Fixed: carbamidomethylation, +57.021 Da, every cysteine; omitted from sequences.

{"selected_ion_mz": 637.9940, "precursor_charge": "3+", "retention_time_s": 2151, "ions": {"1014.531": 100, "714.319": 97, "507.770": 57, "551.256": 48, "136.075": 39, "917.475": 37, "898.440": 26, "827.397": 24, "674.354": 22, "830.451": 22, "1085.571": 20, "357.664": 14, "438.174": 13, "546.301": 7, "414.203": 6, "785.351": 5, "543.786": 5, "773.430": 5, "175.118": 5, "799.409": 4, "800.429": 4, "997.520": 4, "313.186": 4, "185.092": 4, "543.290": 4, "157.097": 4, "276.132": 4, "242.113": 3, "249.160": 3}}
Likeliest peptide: HGNEIYIAPSGVQK[GG]ER
Estimated confidence: 99%
PTMs: a diglycine remnant of ubiquitin on K14; Elemental formula: C82H130N26O27; Precursor error: +0.2 ppm; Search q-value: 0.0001; Protein's organism: Mus musculus
Labelled peaks:
imm. Y	136.075
GV internal	157.097
y1	175.118
PS internal	185.092
PSG internal	242.113
b5 2+	276.132
b6 2+	357.664
b7 2+	414.203
b4	438.174
y8 2+	507.770
y9 2+	543.290
y3	546.301
b5	551.256
y4	674.354
b6	714.319
y5	773.430
a7	799.409
b7	827.397
y6	830.451
b8	898.440
y7	917.475
y8-NH3	997.520
y8	1014.531
y9	1085.571

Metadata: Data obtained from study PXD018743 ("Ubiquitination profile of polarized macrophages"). Source organism: Mus musculus. Experimental condition: material: macrophages; treatment: interleukin-4; extract: K-ε-GG ubiquitin remnant peptide enrichment. The sample was digested using trypsin. Mass spectrometer Q Exactive, fragmentation HCD.